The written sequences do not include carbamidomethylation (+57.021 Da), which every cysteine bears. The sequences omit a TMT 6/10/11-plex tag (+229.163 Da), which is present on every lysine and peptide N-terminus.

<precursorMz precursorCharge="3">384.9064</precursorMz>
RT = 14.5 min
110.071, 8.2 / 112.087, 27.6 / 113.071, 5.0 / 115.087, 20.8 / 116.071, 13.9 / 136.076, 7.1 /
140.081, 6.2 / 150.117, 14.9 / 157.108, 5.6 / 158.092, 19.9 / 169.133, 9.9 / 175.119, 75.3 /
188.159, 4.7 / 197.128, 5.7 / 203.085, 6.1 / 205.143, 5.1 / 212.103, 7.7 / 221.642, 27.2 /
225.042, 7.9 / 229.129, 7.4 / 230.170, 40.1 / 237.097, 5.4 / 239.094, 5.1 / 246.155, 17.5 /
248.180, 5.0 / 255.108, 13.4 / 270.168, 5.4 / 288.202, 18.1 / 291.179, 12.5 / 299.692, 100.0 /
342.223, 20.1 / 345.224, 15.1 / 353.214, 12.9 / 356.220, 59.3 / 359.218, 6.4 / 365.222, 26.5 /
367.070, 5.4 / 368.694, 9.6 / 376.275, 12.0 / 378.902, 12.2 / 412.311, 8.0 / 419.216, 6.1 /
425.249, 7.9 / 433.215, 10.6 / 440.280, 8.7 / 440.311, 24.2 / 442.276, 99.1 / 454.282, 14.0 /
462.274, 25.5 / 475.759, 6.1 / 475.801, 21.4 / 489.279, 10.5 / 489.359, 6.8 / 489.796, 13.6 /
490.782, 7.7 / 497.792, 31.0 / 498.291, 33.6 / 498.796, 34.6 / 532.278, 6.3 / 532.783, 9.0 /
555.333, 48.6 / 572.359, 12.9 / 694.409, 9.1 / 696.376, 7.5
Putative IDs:
  PLDRPVAR (confidence 0.99)
Elemental formula: C48[13C]4H90N15[15N]O13
Monoisotopic mass: 1151.6978 Da
Cleavages seen: 6 of 7
Protein: Glutamine synthetase (DQK91_03950, A0A6P1ZJN8)
Protein's organism: Oceanidesulfovibrio marinus
Residues whose order the peaks leave open: P1-L2
Explained peaks: {"112.087": "imm R-17", "157.108": "y1-18", "158.092": "y1-17", "169.133": "int PV-28", "175.119": "y1", "197.128": "int PV", "221.642": "y4^2+", "229.129": "y2-17", "230.170": "whole tag", "246.155": "y2", "291.179": "y5-17^2+", "299.692": "y5^2+", "345.224": "y3", "356.220": "b4^2+", "378.902": "precursor-18^3+", "412.311": "a2", "425.249": "y4-17", "440.311": "b2", "442.276": "y4", "454.282": "b6^2+", "489.796": "b7^2+", "555.333": "b3", "694.409": "b4-17", "696.376": "y6-17"}

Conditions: The sample was prepared from Oceanidesulfovibrio marinus. Digestion protease: trypsin. For these measurements the instrument was Q Exactive Plus and fragmentation was done by HCD.